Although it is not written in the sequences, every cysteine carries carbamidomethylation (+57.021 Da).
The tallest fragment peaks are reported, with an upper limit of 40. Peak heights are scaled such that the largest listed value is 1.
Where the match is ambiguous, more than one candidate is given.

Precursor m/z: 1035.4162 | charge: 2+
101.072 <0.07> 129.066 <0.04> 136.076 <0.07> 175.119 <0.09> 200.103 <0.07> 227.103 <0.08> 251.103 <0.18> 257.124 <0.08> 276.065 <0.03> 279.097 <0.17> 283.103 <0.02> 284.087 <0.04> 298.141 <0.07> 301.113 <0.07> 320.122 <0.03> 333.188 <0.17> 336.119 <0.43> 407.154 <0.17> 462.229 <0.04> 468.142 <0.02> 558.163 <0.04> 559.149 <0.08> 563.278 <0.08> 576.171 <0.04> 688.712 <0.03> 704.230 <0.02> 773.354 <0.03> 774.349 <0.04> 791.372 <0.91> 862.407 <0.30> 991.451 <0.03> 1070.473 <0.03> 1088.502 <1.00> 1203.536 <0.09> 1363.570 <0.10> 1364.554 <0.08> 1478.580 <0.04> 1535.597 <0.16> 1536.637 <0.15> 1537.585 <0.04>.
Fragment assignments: y1 +R = 175.119; y3 +GT = 333.188; y4 +E = 462.229; y5 +T = 563.278; y7 +PM = 791.372; y8 +A = 862.407; y9 +E = 991.451; y10 +P = 1088.502; y11 +D = 1203.536; y12 +C = 1363.570; y13 +D = 1478.580; y14 +G = 1535.597; b2 +DY = 279.097; b3 +G = 336.119; b4 +A = 407.154; y7-H2O = 773.354; y7-NH3 = 774.349; a2 = 251.103; int GA = 129.066; int AQ = 200.103; int PE = 227.103; int GAQ = 257.124; int DC = 276.065; int PEA = 298.141; int QGD = 301.113; immonium Q = 101.072; immonium Y = 136.076
Ranked matches:
  DYGAQGDCDPEAPMTEGTR: 0.99
Modified residues: only the fixed ones
Formula: C82H124N24O35S2
Matched intensity: 88%
Bonds covered: 15 of 18
Order not shown by the fragments: D1-Y2, P13-M14, G17-T18

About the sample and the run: Biological source: Homo sapiens. Experimental condition: material: breast tumour tissue (FFPE) spiked with super-SILAC mix. For these spectra the fragmentation method was HCD.